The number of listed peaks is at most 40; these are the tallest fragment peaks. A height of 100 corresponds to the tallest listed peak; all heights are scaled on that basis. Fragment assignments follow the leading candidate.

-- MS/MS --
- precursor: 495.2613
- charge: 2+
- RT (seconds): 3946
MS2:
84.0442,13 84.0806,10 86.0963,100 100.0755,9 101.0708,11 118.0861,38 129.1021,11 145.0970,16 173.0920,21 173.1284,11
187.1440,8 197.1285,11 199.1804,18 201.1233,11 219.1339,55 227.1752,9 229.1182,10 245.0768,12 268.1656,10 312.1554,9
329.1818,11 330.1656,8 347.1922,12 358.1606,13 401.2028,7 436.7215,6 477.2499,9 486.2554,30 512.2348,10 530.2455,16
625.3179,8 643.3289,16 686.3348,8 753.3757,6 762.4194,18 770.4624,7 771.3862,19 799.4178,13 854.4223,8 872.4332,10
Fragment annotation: y1 (118.0861), y2 (219.1339), y3 (347.1922), b2 (173.0920), b4 (401.2028), b5 (530.2455), b6 (643.3289), b7 (771.3862), b8 (872.4332), y1-18 (100.0755), y2-18 (201.1233), y3-18 (329.1818), y3-17 (330.1656), y6-18 (686.3348), y7-18 (799.4178), b3-18 (268.1656), b5-18 (512.2348), b6-18 (625.3179), b7-18 (753.3757), b8-18 (854.4223), a2 (145.0970), precursor-18^2 (486.2554), LD internal (229.1182), DE internal (245.0768), LDE internal (358.1606), imm. E-18 (84.0442), imm. L/I (86.0963), imm. Q (101.0708)
Possible identities:
  ATLDEIQTV, 99%
Calculated monoisotopic mass: 988.5077 Da

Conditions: The sample was sourced from Homo sapiens. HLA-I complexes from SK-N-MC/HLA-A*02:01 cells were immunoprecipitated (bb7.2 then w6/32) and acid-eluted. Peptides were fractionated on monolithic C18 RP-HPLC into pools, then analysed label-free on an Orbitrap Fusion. The sample: run type: fraction series; strain: SK-N-MC expressing HLA-A*02:01; material: cells; health: Ewing sarcoma; treatment: interferon gamma; dose: 100 IU/mL; time: 24 h; extract: HLA class I peptides (bb7.2 immunoprecipitation); fraction: 6. Digestion enzyme: none used. Fragmentation was carried out by HCD, with Orbitrap Fusion as the instrument.